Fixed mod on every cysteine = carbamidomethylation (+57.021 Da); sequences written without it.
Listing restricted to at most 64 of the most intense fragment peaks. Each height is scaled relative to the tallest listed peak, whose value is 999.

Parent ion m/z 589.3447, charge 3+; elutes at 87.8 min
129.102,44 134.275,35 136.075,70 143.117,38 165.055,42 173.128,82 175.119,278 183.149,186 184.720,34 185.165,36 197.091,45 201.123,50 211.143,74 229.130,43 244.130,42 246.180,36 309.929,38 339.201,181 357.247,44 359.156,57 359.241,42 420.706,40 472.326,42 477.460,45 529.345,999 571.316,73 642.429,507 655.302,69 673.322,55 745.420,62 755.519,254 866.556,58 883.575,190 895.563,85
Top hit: ISDGVNSPLQLLGLLAR
Estimated confidence: 99%
Runners-up: none found
Calculated monoisotopic mass: 1765.0098 Da
Precursor error: +1.4 ppm
Explained intensity: 80%
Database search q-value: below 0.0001
Organism: Phaeodactylum tricornutum
Measured neutral mass: 1765.012 Da
Stretches of unproven order: I1-S2, D3-S7, P8-L9, L15-A16
Assigned peaks:
173.13	a2
175.12	y1
183.15	internal PL-CO
201.12	b2
211.14	internal PL
229.13	y2-NH3
339.20	internal PLQ
359.16	internal SDGV
359.24	y3
472.33	y4
529.35	y5
642.43	y6
655.30	b7-H2O
673.32	b7
755.52	y7
866.56	y8-NH3
883.58	y8

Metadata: Sample source (organism): Phaeodactylum tricornutum. Sample conditions: material: cells. Digest: trypsin. The instrument was Q Exactive Plus.